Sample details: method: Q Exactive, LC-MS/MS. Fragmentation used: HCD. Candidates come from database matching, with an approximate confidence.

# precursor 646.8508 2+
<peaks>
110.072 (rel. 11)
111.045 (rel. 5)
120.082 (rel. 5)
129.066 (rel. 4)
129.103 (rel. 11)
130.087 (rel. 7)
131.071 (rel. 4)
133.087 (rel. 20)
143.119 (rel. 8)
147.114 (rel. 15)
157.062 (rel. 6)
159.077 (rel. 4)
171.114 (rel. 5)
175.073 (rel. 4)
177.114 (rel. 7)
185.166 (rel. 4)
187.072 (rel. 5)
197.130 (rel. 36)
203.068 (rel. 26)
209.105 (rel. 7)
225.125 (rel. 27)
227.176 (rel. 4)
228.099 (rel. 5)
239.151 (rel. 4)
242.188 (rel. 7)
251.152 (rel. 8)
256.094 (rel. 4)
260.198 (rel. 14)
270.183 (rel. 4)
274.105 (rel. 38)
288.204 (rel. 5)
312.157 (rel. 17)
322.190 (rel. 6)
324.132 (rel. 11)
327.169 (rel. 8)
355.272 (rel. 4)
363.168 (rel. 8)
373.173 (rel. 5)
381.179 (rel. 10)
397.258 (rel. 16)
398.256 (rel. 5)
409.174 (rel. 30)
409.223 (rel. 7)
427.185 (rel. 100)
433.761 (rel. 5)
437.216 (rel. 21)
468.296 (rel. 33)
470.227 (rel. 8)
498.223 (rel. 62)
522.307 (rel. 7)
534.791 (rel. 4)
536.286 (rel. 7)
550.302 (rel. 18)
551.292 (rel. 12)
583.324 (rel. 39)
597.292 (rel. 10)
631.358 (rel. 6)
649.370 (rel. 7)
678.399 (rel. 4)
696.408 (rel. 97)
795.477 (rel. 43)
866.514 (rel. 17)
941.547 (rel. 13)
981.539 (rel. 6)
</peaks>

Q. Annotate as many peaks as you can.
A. 147.11 -> y1 +K, 260.20 -> y2 +L, 397.26 -> y3 +H, 468.30 -> y4 +A, 583.32 -> y5 +D, 696.41 -> y6 +L, 795.48 -> y7 +V, 866.51 -> y8 +A, 433.76 -> y8++, 981.54 -> y9 +D, 534.79 -> y10++ +S, 225.13 -> b2 +[-17.0265]-QI, 312.16 -> b3 +S, 427.19 -> b4 +D, 498.22 -> b5 +A, 597.29 -> b6 +V, 129.10 -> y1-H2O, 130.09 -> y1-NH3, 242.19 -> y2-H2O, 678.40 -> y6-H2O, 409.17 -> b4-H2O, 197.13 -> a2, 470.23 -> a5, 143.12 -> internal AV-CO, 159.08 -> internal DA-CO, 171.11 -> internal AV, 175.07 -> internal SD-CO, 187.07 -> internal DA, 203.07 -> internal SD, 209.11 -> internal AH, 251.15 -> internal HL, 256.09 -> internal SDA-H2O, 274.11 -> internal SDA, 322.19 -> internal AHL, 324.13 -> internal DAH, 373.17 -> internal SDAV, 437.22 -> internal LDAH, 110.07 -> imm. H

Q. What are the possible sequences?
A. [-17.0265]-QISDAVLDAHLK
Probability: 99%

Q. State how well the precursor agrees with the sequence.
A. Calc. m/z 646.8459, error +7.6 ppm.

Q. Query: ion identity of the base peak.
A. mz=427.185; ion=b4; description=the first 4 residues (QISD), charge 1+